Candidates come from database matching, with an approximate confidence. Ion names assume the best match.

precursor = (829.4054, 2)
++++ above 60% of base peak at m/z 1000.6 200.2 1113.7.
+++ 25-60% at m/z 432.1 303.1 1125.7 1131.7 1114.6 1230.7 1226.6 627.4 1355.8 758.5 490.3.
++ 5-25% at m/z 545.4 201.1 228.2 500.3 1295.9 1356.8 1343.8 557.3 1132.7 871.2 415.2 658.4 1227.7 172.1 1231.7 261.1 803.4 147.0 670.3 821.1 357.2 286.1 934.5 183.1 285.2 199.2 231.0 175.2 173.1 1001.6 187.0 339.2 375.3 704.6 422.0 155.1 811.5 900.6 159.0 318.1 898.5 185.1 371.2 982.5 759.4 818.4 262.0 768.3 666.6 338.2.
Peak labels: 175.2: y1, 375.3: y3, 490.3: y4, 627.4: y5, 758.5: y6, 871.2: y7, 1000.6: y8, 1113.7: y9, 557.3: y9^2, 1226.6: y10, 1355.8: y11, 172.1: b2, 303.1: b3, 432.1: b4, 545.4: b5, 658.4: b6, 900.6: b8, 357.2: y3-H2O, 982.5: y8-H2O, 155.1: b2-NH3, 285.2: b3-H2O, 286.1: b3-NH3, 415.2: b4-NH3, 759.4: y6 isotope, 1001.6: y8 isotope, 1114.6: y9 isotope, 1227.7: y10 isotope, 1356.8: y11 isotope
Possible identities: {"NGMEIIELMHDISR": 0.99}
PTMs: none; Molecular formula: C69H116N20O23S2; Calculated monoisotopic mass: 1656.7964 Da; Error: -0.1 ppm; Matched intensity: 52%; Cleavages seen: 11 of 13; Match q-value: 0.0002; Taxon: Ruminiclostridium cellulolyticum; Observed mass: 1656.796 Da; Order not fixed by the main ion series: N1-G2, I12-S13

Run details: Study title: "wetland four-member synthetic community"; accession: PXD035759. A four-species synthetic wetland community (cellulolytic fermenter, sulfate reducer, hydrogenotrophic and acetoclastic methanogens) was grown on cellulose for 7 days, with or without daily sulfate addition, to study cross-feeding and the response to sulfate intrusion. Conditions of this sample: organism: Ruminiclostridium cellulolyticum + Desulfovibrio vulgaris + Methanospirillum hungatei + Methanosaeta concilii; strain: H10 + Hildenborough + JF-1 + GP6; material: cells (quad-culture cell pellet); medium: modified VM medium with 10 g/L cellulose. The sample was digested using trypsin. MS/MS on LTQ Orbitrap Elite, fragmentation by HCD. Low-resolution MS/MS; allow 0.5 m/z on fragment masses.